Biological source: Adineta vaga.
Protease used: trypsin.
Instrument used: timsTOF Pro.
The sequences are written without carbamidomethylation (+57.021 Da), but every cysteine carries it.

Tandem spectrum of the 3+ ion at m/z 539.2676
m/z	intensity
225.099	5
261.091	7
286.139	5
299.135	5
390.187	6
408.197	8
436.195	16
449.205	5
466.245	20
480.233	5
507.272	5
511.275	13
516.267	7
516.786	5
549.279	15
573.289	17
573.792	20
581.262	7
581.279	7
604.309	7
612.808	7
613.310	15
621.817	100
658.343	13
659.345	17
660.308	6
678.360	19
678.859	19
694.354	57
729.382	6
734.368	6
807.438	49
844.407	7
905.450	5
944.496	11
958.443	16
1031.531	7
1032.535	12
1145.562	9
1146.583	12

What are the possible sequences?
{"MEIPNSHILDQYR": 0.99}

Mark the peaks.
225.10 internal SH; 261.09 b2; 299.14 internal PNS; 436.20 internal PNSH; 466.25 y3; 516.27 y8++; 549.28 internal PNSHI; 573.29 y9++; 573.79 y9++ isotope; 581.26 y4; 612.81 y10-H2O++; 613.31 y10-NH3++; 621.82 y10++; 678.36 y11++; 678.86 y11++ isotope; 694.35 y5; 734.37 y12-NH3++; 807.44 y6; 944.50 y7; 1031.53 y8; 1145.56 y9